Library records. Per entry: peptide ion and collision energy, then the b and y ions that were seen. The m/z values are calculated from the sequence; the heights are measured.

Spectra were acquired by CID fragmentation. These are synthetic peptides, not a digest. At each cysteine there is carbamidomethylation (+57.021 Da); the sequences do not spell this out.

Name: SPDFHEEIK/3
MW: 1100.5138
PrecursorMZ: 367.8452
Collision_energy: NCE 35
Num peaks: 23
147.113 46 y1
185.092 132 b2
259.645 8 y4^2
260.197 278 y2
292.627 85 b5^2
300.119 155 b3
328.174 54 y5^2
357.148 42 b6^2
389.239 17 y3
401.708 435 y6^2
421.669 300 b7^2
447.187 12 b4
459.222 999 y7^2
478.211 45 b8^2
507.748 921 y8^2
518.282 88 y4
584.246 9 b5
655.341 31 y5
713.289 4 b6
802.409 21 y6
842.332 16 b7
917.436 4 y7
955.416 1 b8

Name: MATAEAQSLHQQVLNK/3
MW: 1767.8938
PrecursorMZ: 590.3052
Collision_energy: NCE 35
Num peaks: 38
187.624 1 y3^2
203.085 84 b2
237.158 1 y4^2
261.156 17 y2
301.187 2 y5^2
304.133 42 b3
365.216 5 y6^2
374.240 19 y3
375.170 17 b4
433.746 62 y7^2
473.308 16 y4
490.288 18 y8^2
504.212 52 b5
533.804 155 y9^2
575.249 43 b6
584.774 122 b11^2
597.833 44 y10^2
601.367 13 y5
633.352 224 y11^2
697.873 620 y12^2
698.338 620 b13^2
703.308 16 b7
729.425 39 y6
733.392 513 y13^2
754.880 37 b14^2
783.915 999 y14^2
790.340 7 b8
811.901 74 b15^2
819.434 524 y15^2
866.484 27 y7
903.424 6 b9
979.568 5 y8
1066.600 7 y9
1168.542 2 b11
1194.659 2 y10
1265.696 1 y11
1296.600 1 b12
1394.739 1 y12

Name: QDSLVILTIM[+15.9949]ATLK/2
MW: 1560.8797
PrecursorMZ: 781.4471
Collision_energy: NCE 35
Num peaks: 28
244.093 32 b2
260.197 19 y2
331.125 32 b3
361.245 186 y3
397.228 31 y7^2
432.282 90 y4
444.209 77 b4
510.312 27 y9^2
543.277 166 b5
579.317 226 y5
616.388 40 y11^2
656.361 148 b6
692.401 322 y6
717.418 31 y13^2
769.445 132 b7
793.449 519 y7
870.493 98 b8
906.533 831 y8
983.577 36 b9
1019.617 999 y9
1118.685 292 y10
1130.613 53 b10
1201.650 100 b11
1231.769 129 y11
1302.697 51 b12
1318.801 88 y12
1415.781 33 b13
1433.828 14 y13

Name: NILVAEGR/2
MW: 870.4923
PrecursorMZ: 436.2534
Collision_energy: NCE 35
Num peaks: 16
175.119 6 y1
216.614 1 y4^2
228.134 387 b2
232.140 163 y2
266.148 1 y5^2
322.690 19 y6^2
341.218 370 b3
361.183 54 y3
432.220 61 y4
440.287 3 b4
511.324 40 b5
531.289 384 y5
640.366 18 b6
644.373 999 y6
697.388 3 b7
757.457 1 y7

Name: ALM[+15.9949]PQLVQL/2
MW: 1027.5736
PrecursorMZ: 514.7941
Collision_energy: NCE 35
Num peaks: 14
185.128 88 b2
260.160 569 y2
332.164 341 b3
359.229 849 y3
429.217 71 b4
472.313 584 y4
557.275 281 b5
600.372 48 y5
670.359 959 b6
697.424 830 y6
769.428 999 b7
844.460 26 y7
897.486 616 b8
957.544 4 y8

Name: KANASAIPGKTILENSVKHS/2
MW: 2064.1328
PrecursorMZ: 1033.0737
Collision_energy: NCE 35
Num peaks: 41
314.182 4 b3
371.204 30 y3
385.219 18 b4
470.272 28 y4
472.251 7 b5
543.289 36 b6
557.304 11 y5
564.306 20 y10^2
628.354 111 y11^2
633.382 21 b13^2
656.373 398 b7
671.347 46 y6
697.904 21 b14^2
705.391 37 y13^2
753.425 20 b8
798.441 55 b16^2
800.390 15 y7
810.447 40 b9
876.486 21 y17^2
912.023 273 b18^2
913.474 51 y8
933.508 82 y18^2
938.542 52 b10
969.026 156 y19^2
980.552 542 b19^2
1039.589 81 b11
1127.605 52 y10
1152.674 60 b12
1255.700 35 y11
1265.758 73 b13
1312.722 4 y12
1394.800 113 b14
1409.775 999 y13
1508.843 25 b15
1522.859 78 y14
1593.896 46 y15
1595.875 18 b16
1680.928 55 y16
1694.944 58 b17
1823.039 52 b18
1866.008 8 y18

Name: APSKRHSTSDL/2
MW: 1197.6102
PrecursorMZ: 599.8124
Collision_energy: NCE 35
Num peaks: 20
247.129 13 y2
256.129 24 b3
330.153 24 y6^2
334.161 25 y3
382.712 26 b7^2
384.224 22 b4
433.236 86 b8^2
472.251 30 y8^2
476.752 198 b9^2
515.767 189 y9^2
534.265 999 b10^2
540.325 88 b5
564.294 257 y10^2
659.299 73 y6
677.384 75 b6
764.416 74 b7
815.401 58 y7
943.496 27 y8
1030.528 107 y9
1067.523 15 b10

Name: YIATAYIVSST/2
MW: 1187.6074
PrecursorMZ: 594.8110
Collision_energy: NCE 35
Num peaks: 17
207.098 119 y2
277.155 108 b2
294.130 246 y3
348.192 72 b3
393.198 216 y4
449.239 40 b4
506.282 999 y5
520.277 650 b5
669.345 832 y6
683.340 798 b6
796.424 513 b7
841.430 45 y8
895.492 439 b8
912.467 47 y9
982.524 187 b9
1025.551 1 y10
1069.556 175 b10

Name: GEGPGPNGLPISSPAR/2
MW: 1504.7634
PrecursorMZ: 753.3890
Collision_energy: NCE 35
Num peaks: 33
244.093 5 b3
246.156 2 y2
341.146 4 b4
343.209 71 y3
398.167 12 b5
430.241 71 y4
449.261 2 y9^2
495.220 4 b6
506.283 5 y10^2
517.273 140 y5
554.809 53 y11^2
583.320 29 y12^2
609.263 30 b7
630.357 22 y6
631.846 484 y13^2
660.357 549 y14^2
666.284 15 b8
724.878 8 y15^2
727.410 999 y7
779.368 150 b9
840.494 57 y8
876.421 6 b10
897.515 163 y9
989.505 55 b11
1011.558 19 y10
1076.537 29 b12
1108.611 119 y11
1163.569 36 b13
1165.632 32 y12
1260.622 2 b14
1262.685 7 y13
1319.707 5 y14
1331.659 15 b15